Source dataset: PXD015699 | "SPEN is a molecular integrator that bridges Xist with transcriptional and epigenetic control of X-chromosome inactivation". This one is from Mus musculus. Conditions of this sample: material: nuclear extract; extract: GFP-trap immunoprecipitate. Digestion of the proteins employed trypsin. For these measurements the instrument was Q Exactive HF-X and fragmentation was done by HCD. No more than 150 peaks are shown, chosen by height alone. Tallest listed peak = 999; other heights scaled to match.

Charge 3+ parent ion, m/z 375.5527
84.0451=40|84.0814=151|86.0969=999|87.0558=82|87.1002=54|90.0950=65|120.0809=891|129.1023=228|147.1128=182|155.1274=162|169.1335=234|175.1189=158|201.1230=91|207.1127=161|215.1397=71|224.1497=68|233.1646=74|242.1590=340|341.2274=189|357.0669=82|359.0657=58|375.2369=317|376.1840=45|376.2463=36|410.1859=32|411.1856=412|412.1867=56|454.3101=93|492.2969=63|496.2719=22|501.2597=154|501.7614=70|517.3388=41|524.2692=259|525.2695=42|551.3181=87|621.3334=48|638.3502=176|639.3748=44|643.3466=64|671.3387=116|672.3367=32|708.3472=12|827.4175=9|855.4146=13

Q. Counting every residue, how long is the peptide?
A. The peptide has 9 residues.

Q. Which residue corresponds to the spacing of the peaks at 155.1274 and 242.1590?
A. They sit 87.0316 apart, and that matches serine (S) (residue mass 87.0320).

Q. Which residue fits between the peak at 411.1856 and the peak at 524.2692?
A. The peaks are 113.0836 apart, matching leucine or isoleucine (L/I) with residue mass 113.0841.

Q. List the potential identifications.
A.
1. R[Label:13C(6)15N(4)]EDLFIVSK[Label:13C(6)15N(2)]	99%

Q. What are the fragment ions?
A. y1 155.13, y2 242.16, y3 341.23, y4 454.31, b3 411.19, b4 524.27, b5 671.34, y2-18 224.15, a4 496.27, a5 643.35, internal-DLF 376.18, Imm-E-18 84.05, Imm-L/I 86.10, Imm-F 120.08, Imm-L/I+i 87.10, b3+i 412.19, b4+i 525.27, b5+i 672.34

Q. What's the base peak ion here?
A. Ion Imm-L/I is the peak at m/z 86.0969: the immonium ion of leucine or isoleucine.